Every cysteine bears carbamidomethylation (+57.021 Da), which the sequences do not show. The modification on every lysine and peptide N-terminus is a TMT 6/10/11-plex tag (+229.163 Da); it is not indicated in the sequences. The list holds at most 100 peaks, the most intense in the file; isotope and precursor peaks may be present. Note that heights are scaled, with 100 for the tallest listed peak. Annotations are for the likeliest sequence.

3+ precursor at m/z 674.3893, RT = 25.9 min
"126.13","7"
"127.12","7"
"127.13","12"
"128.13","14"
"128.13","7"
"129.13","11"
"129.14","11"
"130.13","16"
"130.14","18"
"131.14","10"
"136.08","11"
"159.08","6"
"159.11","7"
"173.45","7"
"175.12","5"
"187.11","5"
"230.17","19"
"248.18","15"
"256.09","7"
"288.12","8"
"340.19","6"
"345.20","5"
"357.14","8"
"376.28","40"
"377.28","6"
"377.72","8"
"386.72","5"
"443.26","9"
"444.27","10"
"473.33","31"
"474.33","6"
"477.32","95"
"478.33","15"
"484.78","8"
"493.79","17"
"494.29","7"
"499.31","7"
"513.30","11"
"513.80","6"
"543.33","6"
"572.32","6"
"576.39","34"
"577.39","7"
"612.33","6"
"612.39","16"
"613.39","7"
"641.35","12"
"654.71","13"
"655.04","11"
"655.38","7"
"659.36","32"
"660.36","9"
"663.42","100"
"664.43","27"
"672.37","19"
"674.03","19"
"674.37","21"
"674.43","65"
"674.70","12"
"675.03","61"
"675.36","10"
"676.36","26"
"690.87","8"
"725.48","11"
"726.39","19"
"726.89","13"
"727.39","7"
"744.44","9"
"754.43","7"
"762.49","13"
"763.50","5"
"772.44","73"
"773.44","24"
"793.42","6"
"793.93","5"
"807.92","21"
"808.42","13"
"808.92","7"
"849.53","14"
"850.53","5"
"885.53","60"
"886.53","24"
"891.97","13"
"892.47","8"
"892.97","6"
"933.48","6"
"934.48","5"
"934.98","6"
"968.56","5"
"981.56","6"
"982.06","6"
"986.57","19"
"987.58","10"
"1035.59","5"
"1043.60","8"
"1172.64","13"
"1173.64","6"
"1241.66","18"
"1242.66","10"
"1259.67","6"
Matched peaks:
y4: 663.42
y2: 477.32
b5: 772.44
b6: 885.53
y1: 376.28
y3: 576.39
b4: 659.36
y4 isotope: 664.43
b6 isotope: 886.53
b5 isotope: 773.44
b7: 986.57
intact tag: 230.17
b10-H2O: 1241.66
reporter ion: 130.14
reporter ion: 130.13
y2 isotope: 478.33
reporter ion: 128.13
y6: 849.53
y5: 762.49
b9: 1172.64
b4-H2O: 641.35
reporter ion: 127.13
reporter ion: 129.13
reporter ion: 129.14
b7 isotope: 987.58
b10-H2O isotope: 1242.66
b2: 444.27
reporter ion: 131.14
b4 isotope: 660.36
a5: 744.44
b8: 1043.60
int(TGE): 288.12
int(SV-CO): 159.11
reporter ion: 127.12
b5-H2O: 754.43
y3 isotope: 577.39
reporter ion: 128.13
reporter ion: 126.13
b10: 1259.67
int(TG): 159.08
b9 isotope: 1173.64
y1 isotope: 377.28
b3: 572.32
int(SV): 187.11
y5 isotope: 763.50
b7-H2O: 968.56
y6 isotope: 850.53
y8: 1035.59
Candidate: VDQSILTGESVSVTK [0.99]
PTMs: only the fixed ones | Elemental formula: C82[13C]8H155N19[15N]2O30 | Monoisotopic mass: 2020.1458 Da | Precursor mass error: +0.1 ppm | Intensity explained: 58% | Bond coverage: 13 of 14 | Protein: Sarcoplasmic/endoplasmic reticulum calcium ATPase 3 (ATP2A3, Q93084) | Position in protein: 175-189

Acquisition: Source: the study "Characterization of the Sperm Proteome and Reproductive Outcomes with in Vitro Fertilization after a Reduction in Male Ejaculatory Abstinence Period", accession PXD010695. Sample origin: Homo sapiens. Conditions of this sample: material: sperm from semen; clinical group: normal. The protease here was trypsin. The instrument was Orbitrap Fusion, and the fragmentation method was HCD.